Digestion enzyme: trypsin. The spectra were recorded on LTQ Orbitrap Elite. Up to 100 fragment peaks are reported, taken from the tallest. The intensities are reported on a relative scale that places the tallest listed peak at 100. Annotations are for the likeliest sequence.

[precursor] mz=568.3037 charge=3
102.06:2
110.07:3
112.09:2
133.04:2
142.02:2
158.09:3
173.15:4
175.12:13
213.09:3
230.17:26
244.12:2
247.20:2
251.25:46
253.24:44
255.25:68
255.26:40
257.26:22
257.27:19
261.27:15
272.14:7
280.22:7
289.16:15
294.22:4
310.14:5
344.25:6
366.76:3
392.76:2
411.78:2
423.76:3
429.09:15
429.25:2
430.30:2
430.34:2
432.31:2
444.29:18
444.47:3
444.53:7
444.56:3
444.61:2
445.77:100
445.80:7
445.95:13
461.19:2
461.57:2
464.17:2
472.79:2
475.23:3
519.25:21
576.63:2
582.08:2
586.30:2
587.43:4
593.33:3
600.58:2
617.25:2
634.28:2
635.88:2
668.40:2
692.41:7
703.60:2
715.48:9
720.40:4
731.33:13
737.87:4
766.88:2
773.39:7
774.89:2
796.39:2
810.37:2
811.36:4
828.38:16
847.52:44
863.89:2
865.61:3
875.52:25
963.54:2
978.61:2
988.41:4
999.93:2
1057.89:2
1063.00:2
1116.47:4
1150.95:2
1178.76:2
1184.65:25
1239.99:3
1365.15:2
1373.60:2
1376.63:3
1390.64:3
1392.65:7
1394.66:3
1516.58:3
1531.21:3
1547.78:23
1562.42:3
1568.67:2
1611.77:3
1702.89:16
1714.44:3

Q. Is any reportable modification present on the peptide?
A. Yes (a TMT 6/10/11-plex tag on the N-terminus, a TMT 6/10/11-plex tag on K1 and carbamidomethylation on C3).

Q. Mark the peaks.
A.
175.12	y1 +R
289.16	y2 +N
519.25	y4 +TE
634.28	y5 +D
731.33	y6 +P
828.38	y7 +P
988.41	y8 +C(cam)
1116.47	y9 +Q
587.43	b1 +(tmt)-K(tmt)
294.22	b1 2+
715.48	b2 +Q
875.52	b3 +C(cam)
1184.65	b6 +PPD
158.09	y1-NH3
272.14	y2-NH3
617.25	y5-NH3
810.37	y7-H2O
811.36	y7-NH3
429.25	b3-H2O 2+
847.52	a3
1702.89	p
310.14	internal PPD
102.06	imm E
112.09	imm R-NH3
133.04	imm C(cam)
230.17	intact tag

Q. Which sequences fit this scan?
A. (tmt)-K(tmt)QC(cam)PPDTENR (firm, 99%)